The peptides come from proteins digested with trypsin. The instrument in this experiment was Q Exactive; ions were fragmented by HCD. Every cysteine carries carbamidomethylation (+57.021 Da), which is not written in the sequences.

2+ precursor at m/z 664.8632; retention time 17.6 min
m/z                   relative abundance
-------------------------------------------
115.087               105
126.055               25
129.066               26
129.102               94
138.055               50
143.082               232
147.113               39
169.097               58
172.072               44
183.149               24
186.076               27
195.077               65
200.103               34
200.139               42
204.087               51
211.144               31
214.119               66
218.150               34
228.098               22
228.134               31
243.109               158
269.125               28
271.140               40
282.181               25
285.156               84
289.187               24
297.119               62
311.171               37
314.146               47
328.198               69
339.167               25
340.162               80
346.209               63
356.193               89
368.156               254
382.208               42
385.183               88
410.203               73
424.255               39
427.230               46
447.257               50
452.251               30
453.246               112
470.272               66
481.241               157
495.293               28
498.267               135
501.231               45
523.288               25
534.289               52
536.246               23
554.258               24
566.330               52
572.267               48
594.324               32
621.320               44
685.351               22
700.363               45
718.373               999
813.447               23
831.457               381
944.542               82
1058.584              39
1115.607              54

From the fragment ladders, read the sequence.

The precursor's neutral mass is 1327.712 Da, given m/z 664.8632 and charge 2+.

y series, C-terminal end first, starting from the mass of water plus a proton (19.018):
y1 147.113: +128.095 = K
y2 218.150: +71.037 = A
y3 289.187: +71.037 = A
y4 346.209: +57.022 = G
y5 447.257: +101.048 = T
y6 534.289: +87.032 = S
y7 621.320: +87.031 = S
y8 718.373: +97.053 = P
y9 831.457: +113.084 = L/I
y10 944.542: +113.085 = L/I
y11 1058.584: +114.042 = N
y12 1115.607: +57.023 = G
Gap between the last y ion and the whole peptide (MH+): 213.11 = a gap consistent with G + R, or N + V

Stepping through the b ions from the N-terminus, beginning from a proton (1.007):
b2 143.082: +142.075 = possibly A + A
b3 214.119: +71.037 = A
b4 271.140: +57.021 = G
b5 385.183: +114.043 = N
b6 498.267: +113.084 = L/I

That gives [gap 142.075]AGNLLPSSTGAAK; these steps do not settle the rest. Leu and Ile weigh the same, so both are written L.

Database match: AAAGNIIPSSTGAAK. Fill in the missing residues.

The gap of 142.075 is AA, calculated 142.074.
Its calculated mass is 1327.710 Da, and the precursor gives 1327.712.

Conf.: 99%
Peak labels: 718.373 -> y8; 831.457 -> y9; 368.156 -> b5-NH3; 143.082 -> b2; 243.109 -> int. AGN; 481.241 -> b6-NH3; 498.267 -> b6; 115.087 -> a2; 129.102 -> y1-H2O; 356.193 -> int. AGNI; 385.183 -> b5; 285.156 -> int. GNI; 944.542 -> y10; 328.198 -> y4-H2O; 214.119 -> b3; 470.272 -> a6; 346.209 -> y4; 1115.607 -> y12; 534.289 -> y6; 447.257 -> y5; 314.146 -> int. AAGN; 501.231 -> int. PSSTGA; 700.363 -> y8-H2O; 621.320 -> y7; 172.072 -> int. GN; 200.139 -> y2-H2O; 271.140 -> b4; 147.113 -> y1; 1058.584 -> y11; 218.150 -> y2; 200.103 -> int. AAG; 594.324 -> b7-NH3; 211.144 -> int. IP; 228.134 -> int. NI; 129.066 -> int. AG; 183.149 -> int. IP-CO; 289.187 -> y3; 813.447 -> y9-H2O